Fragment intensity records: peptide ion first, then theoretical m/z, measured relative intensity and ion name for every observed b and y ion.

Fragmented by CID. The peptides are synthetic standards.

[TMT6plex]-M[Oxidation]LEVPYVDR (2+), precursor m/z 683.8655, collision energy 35
[
ion at 1192.612, 100 = b8
ion at 748.399, 99 = y6
ion at 718.401, 75 = b4
ion at 619.332, 73 = b3
ion at 649.330, 55 = y5
ion at 990.525, 50 = y8
ion at 377.206, 31 = b1
ion at 877.441, 29 = y7
ion at 978.517, 21 = b6
ion at 490.290, 19 = b2
ion at 1077.585, 15 = b7
ion at 552.278, 5 = y4
ion at 290.146, 3 = y2
ion at 389.214, 2 = y3
ion at 495.766, 2 = y8++
ion at 815.453, 2 = b5
]

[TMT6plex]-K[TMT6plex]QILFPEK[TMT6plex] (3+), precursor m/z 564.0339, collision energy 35
[
ion at 602.371, 100 = y3
ion at 471.331, 99 = b4++
ion at 544.865, 85 = b5++
ion at 414.789, 69 = b3++
ion at 749.440, 45 = y4
ion at 358.247, 37 = b2++
ion at 376.276, 23 = y1
ion at 862.524, 18 = y5
ion at 301.689, 16 = y3++
ion at 505.318, 12 = y2
ion at 657.913, 11 = b7++
ion at 1088.723, 9 = b5
ion at 941.655, 8 = b4
ion at 294.218, 6 = b1++
ion at 375.223, 6 = y4++
ion at 587.428, 4 = b1
ion at 828.571, 4 = b3
ion at 593.392, 3 = b6++
ion at 715.487, 3 = b2
ion at 975.608, 3 = y6
ion at 1103.666, 1 = y7
]

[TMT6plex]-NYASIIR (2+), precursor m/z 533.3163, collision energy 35
[
ion at 778.430, 100 = b5
ion at 891.514, 63 = b6
ion at 665.346, 57 = b4
ion at 175.119, 34 = y1
ion at 722.420, 29 = y6
ion at 344.213, 21 = b1
ion at 578.314, 20 = b3
ion at 559.356, 17 = y5
ion at 507.276, 14 = b2
ion at 488.319, 9 = y4
ion at 288.203, 4 = y2
ion at 401.287, 3 = y3
]

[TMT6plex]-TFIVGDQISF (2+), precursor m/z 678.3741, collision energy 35
[
ion at 1103.630, 100 = b8
ion at 690.439, 67 = b4
ion at 990.546, 65 = b7
ion at 591.370, 60 = b3
ion at 765.378, 49 = y7
ion at 253.118, 42 = y2
ion at 666.309, 33 = y6
ion at 862.487, 21 = b6
ion at 494.261, 12 = y4
ion at 478.286, 9 = b2
ion at 366.202, 7 = y3
ion at 747.460, 7 = b5
ion at 878.462, 7 = y8
ion at 1025.530, 5 = y9
ion at 1190.662, 5 = b9
ion at 609.288, 2 = y5
]

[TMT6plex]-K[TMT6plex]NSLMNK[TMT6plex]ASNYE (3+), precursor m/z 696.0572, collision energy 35
[
ion at 593.292, 100 = y8++
ion at 888.524, 21 = b10++
ion at 451.297, 13 = b4++
ion at 516.817, 12 = b5++
ion at 587.428, 11 = b1
ion at 831.502, 11 = b9++
ion at 752.468, 10 = b7++
ion at 394.755, 9 = b3++
ion at 788.503, 8 = b3
ion at 787.986, 7 = b8++
ion at 1054.537, 7 = y7
ion at 573.839, 6 = b6++
ion at 583.236, 6 = y5
ion at 1185.577, 6 = y8
ion at 940.494, 5 = y6
ion at 351.239, 4 = b2++
ion at 901.587, 4 = b4
ion at 970.056, 4 = b11++
ion at 311.124, 3 = y2
ion at 294.218, 2 = b1++
ion at 701.471, 2 = b2
ion at 1032.628, 2 = b5
ion at 1146.671, 1 = b6
ion at 1385.693, 1 = y10
]

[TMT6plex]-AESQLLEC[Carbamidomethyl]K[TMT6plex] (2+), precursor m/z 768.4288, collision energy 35
[
ion at 536.306, 100 = y2
ion at 665.349, 75 = y3
ion at 645.341, 62 = b4
ion at 1000.551, 62 = b7
ion at 871.509, 61 = b6
ion at 1106.608, 57 = y7
ion at 430.250, 55 = b2
ion at 778.433, 47 = y4
ion at 891.517, 42 = y5
ion at 758.425, 38 = b5
ion at 376.276, 28 = y1
ion at 1235.650, 26 = y8
ion at 301.207, 21 = b1
ion at 517.282, 19 = b3
ion at 1019.576, 16 = y6
ion at 1160.582, 14 = b8
ion at 618.329, 7 = y8++
]

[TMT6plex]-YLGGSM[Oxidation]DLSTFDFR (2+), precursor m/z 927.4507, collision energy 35
[
ion at 322.187, 100 = y2
ion at 1532.714, 90 = b12
ion at 885.446, 80 = y7
ion at 969.455, 50 = b7
ion at 393.234, 20 = b1
ion at 506.318, 20 = b2
ion at 1348.584, 20 = y12
ion at 772.362, 10 = y6
ion at 1461.668, 10 = y13
]

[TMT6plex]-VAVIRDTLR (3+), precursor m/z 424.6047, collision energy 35
[
ion at 549.348, 100 = b8++
ion at 442.282, 87 = b6++
ion at 499.344, 69 = b3
ion at 389.251, 50 = y3
ion at 504.278, 42 = y4
ion at 175.119, 35 = y1
ion at 492.806, 35 = b7++
ion at 400.276, 34 = b2
ion at 384.768, 29 = b5++
ion at 612.428, 14 = b4
ion at 472.288, 11 = y8++
ion at 329.239, 8 = b1
ion at 288.203, 6 = y2
ion at 436.769, 6 = y7++
ion at 330.693, 3 = y5++
ion at 387.235, 3 = y6++
ion at 984.604, 1 = b7
]

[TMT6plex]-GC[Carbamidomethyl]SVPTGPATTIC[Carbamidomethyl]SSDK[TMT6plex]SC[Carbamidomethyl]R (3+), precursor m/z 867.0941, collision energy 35
[
ion at 983.980, 100 = y16++
ion at 633.323, 61 = b4
ion at 390.223, 57 = y4++
ion at 831.423, 37 = b6
ion at 534.254, 26 = b3
ion at 1228.561, 18 = y8
ion at 614.784, 15 = y8++
ion at 779.440, 15 = y4
ion at 1213.082, 14 = b19++
ion at 1820.836, 14 = b16
ion at 772.374, 12 = y11++
ion at 888.445, 12 = b7
ion at 884.930, 10 = y14++
ion at 534.769, 8 = y7++
ion at 856.419, 8 = y13++
ion at 1033.514, 8 = y17++
ion at 1068.531, 8 = y7
ion at 1089.550, 8 = b17++
ion at 447.222, 7 = b2
ion at 1056.535, 7 = b9
ion at 1077.030, 7 = y18++
ion at 1341.645, 7 = y9
ion at 671.326, 5 = y9++
ion at 721.850, 5 = y10++
ion at 1157.582, 5 = b10
ion at 807.893, 4 = y12++
ion at 981.498, 4 = y6
ion at 1442.693, 4 = y10
ion at 422.182, 3 = y3
ion at 730.376, 3 = b5
ion at 894.466, 3 = y5
ion at 935.453, 3 = y15++
ion at 985.497, 3 = b8
ion at 1133.066, 3 = b18++
ion at 1157.045, 3 = y19++
ion at 1543.741, 3 = y11
ion at 287.192, 2 = b1
ion at 491.253, 2 = y6++
ion at 1258.630, 2 = b11
ion at 1371.714, 2 = b12
ion at 1531.745, 2 = b13
ion at 335.150, 1 = y2
ion at 1966.952, 1 = y16
]